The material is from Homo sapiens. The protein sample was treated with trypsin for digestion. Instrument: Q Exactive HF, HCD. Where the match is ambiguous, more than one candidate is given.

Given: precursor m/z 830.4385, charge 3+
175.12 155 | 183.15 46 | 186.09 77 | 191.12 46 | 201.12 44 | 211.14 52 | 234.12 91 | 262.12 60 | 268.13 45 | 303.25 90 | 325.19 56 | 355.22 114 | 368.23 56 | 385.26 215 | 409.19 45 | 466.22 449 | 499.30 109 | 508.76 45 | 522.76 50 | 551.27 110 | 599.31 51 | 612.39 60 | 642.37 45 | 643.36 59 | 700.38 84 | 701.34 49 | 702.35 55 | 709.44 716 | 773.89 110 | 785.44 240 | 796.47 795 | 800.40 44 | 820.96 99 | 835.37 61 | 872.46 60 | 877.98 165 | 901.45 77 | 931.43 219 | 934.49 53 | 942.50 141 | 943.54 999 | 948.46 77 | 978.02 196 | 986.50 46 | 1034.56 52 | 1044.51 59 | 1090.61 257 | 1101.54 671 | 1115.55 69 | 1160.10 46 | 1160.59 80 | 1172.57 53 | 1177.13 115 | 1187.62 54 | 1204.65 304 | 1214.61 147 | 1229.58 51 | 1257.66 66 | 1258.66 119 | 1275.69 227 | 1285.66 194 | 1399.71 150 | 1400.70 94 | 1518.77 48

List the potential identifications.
{"GLPFRATENDIANFFSPLNPIR": "confident"}

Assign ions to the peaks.
943.54 (y8), 796.47 (y7), 709.44 (y6), 1101.54 (b10), 1204.65 (y10), 1090.61 (y9), 1275.69 (y11), 385.26 (y3), 1285.66 (b12), 175.12 (y1), 1399.71 (b13), 1214.61 (b11), 1258.66 (y11-NH3), 355.22 (y6^2+), 551.27 (b10^2+), 773.89 (b14^2+), 499.30 (y4), 234.12 (int NF-CO), 1160.59 (y20^2+ iso1), 186.09 (int AN), 1257.66 (y11-H2O), 612.39 (y5), 262.12 (int NF), 872.46 (b8), 1044.51 (b19-NH3^2+), 368.23 (y3-NH3), 325.19 (int PLN), 1187.62 (y10-NH3), 211.14 (int LP), 599.31 (b11-NH3^2+), 1160.10 (y20^2+), 183.15 (int LP-CO), 986.50 (b9), 409.19 (int NFF), 642.37 (b6)

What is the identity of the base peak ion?
At m/z 943.54: y8, corresponding to the last 8 residues (FSPLNPIR), charge 1+.